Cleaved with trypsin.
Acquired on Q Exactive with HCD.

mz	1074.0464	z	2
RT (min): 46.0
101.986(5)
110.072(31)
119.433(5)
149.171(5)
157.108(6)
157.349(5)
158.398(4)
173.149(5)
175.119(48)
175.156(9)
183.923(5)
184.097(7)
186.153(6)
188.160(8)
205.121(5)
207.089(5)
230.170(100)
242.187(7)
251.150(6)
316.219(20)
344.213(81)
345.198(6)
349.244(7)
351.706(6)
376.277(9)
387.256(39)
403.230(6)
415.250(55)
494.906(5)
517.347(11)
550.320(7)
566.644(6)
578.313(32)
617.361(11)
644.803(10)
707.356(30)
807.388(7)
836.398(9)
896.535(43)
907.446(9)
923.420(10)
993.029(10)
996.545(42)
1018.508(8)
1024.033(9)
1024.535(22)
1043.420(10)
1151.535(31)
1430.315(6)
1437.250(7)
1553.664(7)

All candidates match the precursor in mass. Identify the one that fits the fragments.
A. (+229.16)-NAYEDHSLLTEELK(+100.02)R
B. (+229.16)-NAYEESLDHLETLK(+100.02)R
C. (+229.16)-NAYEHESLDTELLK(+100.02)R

The answer is B. Match counts for b and y ions: 6 for A, 11 for B and 7 for C.

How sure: strong
Fragment ions: {"110.072": "immonium H", "157.108": "y1-H2O", "175.119": "y1", "230.170": "intact tag", "251.150": "int(HL)", "316.219": "a1", "344.213": "b1", "387.256": "a2", "403.230": "y2", "415.250": "b2", "550.320": "a3", "578.313": "b3", "617.361": "y4", "644.803": "b9^2", "707.356": "b4", "807.388": "b12-H2O^2", "836.398": "b5", "996.545": "y7", "1018.508": "b7-H2O", "1151.535": "b8"}